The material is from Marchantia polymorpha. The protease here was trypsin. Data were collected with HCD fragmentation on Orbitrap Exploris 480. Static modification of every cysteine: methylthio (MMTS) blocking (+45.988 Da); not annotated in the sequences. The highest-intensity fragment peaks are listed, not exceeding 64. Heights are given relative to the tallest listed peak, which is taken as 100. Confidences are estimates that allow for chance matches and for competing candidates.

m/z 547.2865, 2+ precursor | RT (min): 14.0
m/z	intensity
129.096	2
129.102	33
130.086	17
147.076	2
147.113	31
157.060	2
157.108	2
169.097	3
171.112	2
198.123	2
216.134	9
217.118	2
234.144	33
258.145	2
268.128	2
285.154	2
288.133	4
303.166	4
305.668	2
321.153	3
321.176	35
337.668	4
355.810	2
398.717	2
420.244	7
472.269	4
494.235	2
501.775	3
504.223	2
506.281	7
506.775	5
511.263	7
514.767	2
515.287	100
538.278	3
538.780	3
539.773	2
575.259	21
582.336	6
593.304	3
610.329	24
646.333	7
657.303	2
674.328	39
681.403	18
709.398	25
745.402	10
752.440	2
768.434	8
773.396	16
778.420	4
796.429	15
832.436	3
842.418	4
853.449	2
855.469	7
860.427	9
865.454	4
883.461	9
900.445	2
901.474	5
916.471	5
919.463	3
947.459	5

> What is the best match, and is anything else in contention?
{"RM(+15.99)EAAVVSSK": "near certain"}

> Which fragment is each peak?
129.102: y1-H2O, 130.086: y1-NH3, 147.113: y1, 171.112: int AV, 216.134: y2-H2O, 217.118: y2-NH3, 234.144: y2, 288.133: b5++, 303.166: y3-H2O, 321.176: y3, 337.668: b6++, 420.244: y4, 504.223: b4, 511.263: b5-CH4SO, 515.287: p-CH4SO++, 538.278: p-H2O++, 538.780: p-H2O++ M+1, 575.259: b5, 610.329: b6-CH4SO, 646.333: a6, 657.303: b6-NH3, 674.328: b6, 709.398: b7-CH4SO, 745.402: a7, 773.396: b7, 796.429: b8-CH4SO, 832.436: a8, 842.418: b8-H2O, 860.427: b8, 883.461: b9-CH4SO, 919.463: a9, 947.459: b9

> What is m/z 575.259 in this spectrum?
The ion b5 gives the peak at m/z 575.259; it corresponds to the first 5 residues (RMEAA), charge 1+.

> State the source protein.
non-specific serine/threonine protein kinase (AXG93_2528s1250, A0A176WNW1), residues 851 to 860 (other genes whose proteins hold it: 1).

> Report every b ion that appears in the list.
b4, b5, b6, b7, b8 and b9.

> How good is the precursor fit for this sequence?
Compared with the calculated m/z (547.2871), the error amounts to -1.2 ppm.